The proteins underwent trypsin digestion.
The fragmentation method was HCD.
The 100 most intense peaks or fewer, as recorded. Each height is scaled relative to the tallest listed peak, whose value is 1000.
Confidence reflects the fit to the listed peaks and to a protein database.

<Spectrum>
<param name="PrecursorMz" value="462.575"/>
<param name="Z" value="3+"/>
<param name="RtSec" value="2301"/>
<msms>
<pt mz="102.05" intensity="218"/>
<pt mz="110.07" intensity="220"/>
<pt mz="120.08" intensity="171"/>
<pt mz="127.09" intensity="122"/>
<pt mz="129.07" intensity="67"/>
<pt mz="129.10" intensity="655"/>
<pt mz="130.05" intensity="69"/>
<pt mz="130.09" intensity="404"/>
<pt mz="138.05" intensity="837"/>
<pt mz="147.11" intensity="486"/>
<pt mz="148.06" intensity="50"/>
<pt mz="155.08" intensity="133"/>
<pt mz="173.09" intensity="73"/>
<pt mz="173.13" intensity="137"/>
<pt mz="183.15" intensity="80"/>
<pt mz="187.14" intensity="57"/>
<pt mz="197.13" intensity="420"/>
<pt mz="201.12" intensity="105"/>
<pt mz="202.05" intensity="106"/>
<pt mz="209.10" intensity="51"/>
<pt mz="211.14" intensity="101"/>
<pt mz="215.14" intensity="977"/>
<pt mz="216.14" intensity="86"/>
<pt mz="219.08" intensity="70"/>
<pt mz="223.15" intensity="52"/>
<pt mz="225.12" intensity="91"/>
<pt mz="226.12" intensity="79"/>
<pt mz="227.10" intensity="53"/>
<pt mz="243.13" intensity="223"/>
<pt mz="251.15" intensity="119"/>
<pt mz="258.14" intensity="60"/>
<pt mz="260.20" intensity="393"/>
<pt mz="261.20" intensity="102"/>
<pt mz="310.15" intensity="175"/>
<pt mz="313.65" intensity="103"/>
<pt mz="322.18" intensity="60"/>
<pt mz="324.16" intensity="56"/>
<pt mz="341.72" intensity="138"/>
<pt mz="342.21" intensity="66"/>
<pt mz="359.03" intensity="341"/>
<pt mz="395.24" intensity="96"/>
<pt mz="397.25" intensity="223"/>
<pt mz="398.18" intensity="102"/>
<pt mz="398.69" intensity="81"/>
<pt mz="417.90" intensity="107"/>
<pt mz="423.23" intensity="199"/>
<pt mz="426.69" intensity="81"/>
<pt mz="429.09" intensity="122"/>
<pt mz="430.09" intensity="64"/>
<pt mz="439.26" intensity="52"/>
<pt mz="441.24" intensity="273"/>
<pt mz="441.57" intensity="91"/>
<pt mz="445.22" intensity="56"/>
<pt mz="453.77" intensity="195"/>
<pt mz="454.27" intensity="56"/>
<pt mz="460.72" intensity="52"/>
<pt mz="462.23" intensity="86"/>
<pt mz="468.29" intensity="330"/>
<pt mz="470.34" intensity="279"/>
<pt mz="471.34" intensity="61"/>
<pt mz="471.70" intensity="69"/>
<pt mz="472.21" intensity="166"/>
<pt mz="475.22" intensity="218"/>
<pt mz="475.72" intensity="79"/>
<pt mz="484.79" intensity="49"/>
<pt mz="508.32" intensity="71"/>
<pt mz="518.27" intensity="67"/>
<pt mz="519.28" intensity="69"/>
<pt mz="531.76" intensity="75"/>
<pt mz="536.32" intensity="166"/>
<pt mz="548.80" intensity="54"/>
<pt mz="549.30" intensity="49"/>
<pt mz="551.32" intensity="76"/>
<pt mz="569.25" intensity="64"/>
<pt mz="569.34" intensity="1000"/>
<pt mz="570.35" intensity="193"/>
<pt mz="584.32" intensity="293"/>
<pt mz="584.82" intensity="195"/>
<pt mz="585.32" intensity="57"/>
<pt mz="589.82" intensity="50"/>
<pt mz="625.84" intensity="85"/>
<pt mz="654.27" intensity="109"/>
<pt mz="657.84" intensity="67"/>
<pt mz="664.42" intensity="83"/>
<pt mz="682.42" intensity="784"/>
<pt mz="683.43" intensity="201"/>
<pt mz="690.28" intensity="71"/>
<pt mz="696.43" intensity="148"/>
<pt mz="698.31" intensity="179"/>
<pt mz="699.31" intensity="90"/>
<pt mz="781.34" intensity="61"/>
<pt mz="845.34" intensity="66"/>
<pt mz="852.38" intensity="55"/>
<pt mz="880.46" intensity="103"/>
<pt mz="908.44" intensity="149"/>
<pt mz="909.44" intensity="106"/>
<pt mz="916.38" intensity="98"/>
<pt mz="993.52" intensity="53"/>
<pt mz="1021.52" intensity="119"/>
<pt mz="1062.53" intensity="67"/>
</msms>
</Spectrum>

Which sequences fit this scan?
AM[Oxidation]AERDPEPILK
Conf.: 99%

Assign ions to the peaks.
y1 147.11
y2 260.20
y3^2+ 187.14
y4 470.34
y6 696.43
y9^2+ 548.80
y10^2+ 584.32
y11^2+ 657.84
b2 219.08
b6 690.28
b8 916.38
y1-18 129.10
y1-17 130.09
y11-64^2+ 625.84
b2-64 155.08
b3-64 226.12
b8-64 852.38
precursor-64^3+ 441.24
Imm-E 102.05
y2 iso1 261.20
precursor-64^3+ iso1 441.57
y4 iso1 471.34
y9^2+ iso1 549.30
y10^2+ iso1 584.82
y10^2+ iso2 585.32

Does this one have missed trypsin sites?
Count: 1. Location: after R5.

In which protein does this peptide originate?
Dihydropteroate synthase (GXM18_01145, A0ABX6J5X4), residues 21 to 32.